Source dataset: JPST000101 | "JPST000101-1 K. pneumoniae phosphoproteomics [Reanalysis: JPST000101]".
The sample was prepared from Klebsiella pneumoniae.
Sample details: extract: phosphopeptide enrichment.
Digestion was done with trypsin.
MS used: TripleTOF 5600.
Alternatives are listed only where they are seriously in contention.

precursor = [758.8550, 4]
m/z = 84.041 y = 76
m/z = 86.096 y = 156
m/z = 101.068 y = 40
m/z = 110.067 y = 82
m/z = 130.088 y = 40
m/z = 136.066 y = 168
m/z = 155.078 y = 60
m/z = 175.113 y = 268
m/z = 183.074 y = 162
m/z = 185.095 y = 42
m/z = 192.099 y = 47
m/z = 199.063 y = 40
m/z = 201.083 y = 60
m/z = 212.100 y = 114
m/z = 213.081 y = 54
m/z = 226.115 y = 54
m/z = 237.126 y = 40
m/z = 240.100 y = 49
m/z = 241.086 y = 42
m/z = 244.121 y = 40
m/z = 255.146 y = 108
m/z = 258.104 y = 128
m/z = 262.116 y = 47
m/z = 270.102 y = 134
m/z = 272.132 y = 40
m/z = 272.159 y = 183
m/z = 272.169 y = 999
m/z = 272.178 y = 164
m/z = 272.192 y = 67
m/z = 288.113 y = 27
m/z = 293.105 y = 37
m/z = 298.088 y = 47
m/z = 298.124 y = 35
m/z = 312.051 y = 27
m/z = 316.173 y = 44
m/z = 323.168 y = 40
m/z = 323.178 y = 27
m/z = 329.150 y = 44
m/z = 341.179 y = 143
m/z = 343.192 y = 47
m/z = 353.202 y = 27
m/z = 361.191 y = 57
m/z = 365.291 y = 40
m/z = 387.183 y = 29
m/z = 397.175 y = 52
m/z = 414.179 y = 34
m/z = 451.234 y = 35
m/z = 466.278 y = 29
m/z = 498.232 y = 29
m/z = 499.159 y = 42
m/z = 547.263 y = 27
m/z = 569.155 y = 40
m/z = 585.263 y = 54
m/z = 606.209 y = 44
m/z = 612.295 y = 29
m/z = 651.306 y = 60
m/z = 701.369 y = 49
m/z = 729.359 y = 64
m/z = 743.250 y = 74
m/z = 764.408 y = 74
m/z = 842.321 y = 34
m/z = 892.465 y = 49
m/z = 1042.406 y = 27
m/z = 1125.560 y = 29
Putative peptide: EAGLPDGVFNVVHC(cam)SNEDAEQLYTDPR, probability 0.60
Neutral mass: 3031.391 Da
Labelled peaks: imm(L/I) = 86.096 | b2-H2O+ = 183.074 | y3-H2O++ = 185.095 | b2+ = 201.083 | b3-H2O+ = 240.100 | y2-NH3+ = 255.146 | b3+ = 258.104 | y2+ = 272.169 | y5+ = 651.306 | y6+ = 764.408 | y7+ = 892.465